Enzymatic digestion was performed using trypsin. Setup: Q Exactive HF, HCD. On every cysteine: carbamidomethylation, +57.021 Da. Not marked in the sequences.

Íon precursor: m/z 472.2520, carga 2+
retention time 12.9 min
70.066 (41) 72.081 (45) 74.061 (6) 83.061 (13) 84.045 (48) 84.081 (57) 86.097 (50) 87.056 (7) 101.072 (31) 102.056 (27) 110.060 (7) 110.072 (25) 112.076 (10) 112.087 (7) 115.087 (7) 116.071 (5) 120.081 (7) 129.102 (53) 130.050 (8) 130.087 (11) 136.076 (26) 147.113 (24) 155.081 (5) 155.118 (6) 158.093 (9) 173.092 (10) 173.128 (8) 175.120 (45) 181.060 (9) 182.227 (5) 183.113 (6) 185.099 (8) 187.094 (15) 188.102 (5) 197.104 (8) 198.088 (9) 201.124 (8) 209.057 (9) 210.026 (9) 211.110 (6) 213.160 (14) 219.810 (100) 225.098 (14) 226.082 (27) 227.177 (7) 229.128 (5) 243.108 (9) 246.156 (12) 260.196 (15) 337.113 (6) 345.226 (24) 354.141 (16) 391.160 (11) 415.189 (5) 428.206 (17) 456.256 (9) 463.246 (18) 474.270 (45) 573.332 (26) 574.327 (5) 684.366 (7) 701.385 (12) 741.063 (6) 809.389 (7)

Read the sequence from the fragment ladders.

Precursor m/z = 472.2520, charge = 2+, neutral mass = 942.489 Da.

Here is the y series, read from the C-terminus and starting from water plus a proton (19.018):
y1 175.120: +156.102 = R
y2 246.156: +71.036 = A
y3 345.226: +99.070 = V
y4 474.270: +129.044 = E
y5 573.332: +99.062 = V
y6 701.385: +128.053 = Q
The gap from the last y ion to the whole peptide (MH+) is 242.11, which corresponds to possibly E + L/I, or N + Q

What the steps support is [242.11]QVEVAR; they leave the rest open.

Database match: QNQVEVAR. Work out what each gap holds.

Gap 242.11 -> QN (242.102)
Calculated mass 942.488 Da; observed 942.489 Da.

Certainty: confident, 99%
Annotated peaks:
- Imm-V, 72.081
- Imm-E-H2O, 84.045
- Imm-N, 87.056
- a(1)+, 101.072
- Imm-E, 102.056
- Imm-R-NH3, 112.087
- y(1)-NH3+, 158.093
- y(1)+, 175.120
- b(2)-H2O+, 225.098
- b(2)-NH3+, 226.082
- y(2)-NH3+, 229.128
- b(2)+, 243.108
- y(2)+, 246.156
- y(3)+, 345.226
- b(3)-NH3+, 354.141
- y(4)-H2O+, 456.256
- parent-H2O++, 463.246
- y(4)+, 474.270
- y(5)+, 573.332
- y(6)-NH3+, 684.366
- y(6)+, 701.385